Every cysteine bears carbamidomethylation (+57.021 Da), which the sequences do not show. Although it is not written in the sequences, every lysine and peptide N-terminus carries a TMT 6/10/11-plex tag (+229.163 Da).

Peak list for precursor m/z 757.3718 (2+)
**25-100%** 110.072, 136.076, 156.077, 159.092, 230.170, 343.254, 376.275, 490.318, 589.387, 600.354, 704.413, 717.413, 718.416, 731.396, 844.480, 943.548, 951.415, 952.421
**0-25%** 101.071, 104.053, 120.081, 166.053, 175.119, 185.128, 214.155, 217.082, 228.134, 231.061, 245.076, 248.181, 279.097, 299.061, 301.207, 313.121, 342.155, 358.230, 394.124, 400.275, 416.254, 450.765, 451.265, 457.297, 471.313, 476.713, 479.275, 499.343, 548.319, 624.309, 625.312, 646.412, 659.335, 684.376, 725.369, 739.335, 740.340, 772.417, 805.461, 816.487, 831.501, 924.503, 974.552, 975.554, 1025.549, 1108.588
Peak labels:
156.08	y(1) +H
342.16	y(2) +W
301.21	b(1) +A
400.28	b(2) +V
499.34	b(3) +V
646.41	b(4) +F
924.50	b(6) +YD
1025.55	b(7) +T
1108.59	b(8)-CH4SO
725.37	p-CH4SO^2
104.05	Imm-M
110.07	Imm-H
120.08	Imm-F
136.08	Imm-Y
159.09	Imm-W
230.17	tag ion
Candidate peptides:
#1 AVVFYDTM[Oxidation]WH (99%)
Mods: oxidation on M8 | Formula: C69[13C]4H101N14[15N]O18S | Theoretical neutral mass: 1512.7274 Da | Precursor error: +1.1 ppm | Matched intensity: 29% | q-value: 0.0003 | Protein match: FprA family A-type flavoprotein (DQK91_13865, A0A6P1ZEH7) | Location: 256-265 | Species: Oceanidesulfovibrio marinus | Termini: one end was not made by the enzyme

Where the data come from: The sample derives from Oceanidesulfovibrio marinus. Sample details: run type: fraction series; strain: CS1; material: cells. The sample was digested using trypsin. For these measurements the instrument was Q Exactive Plus and fragmentation was done by HCD.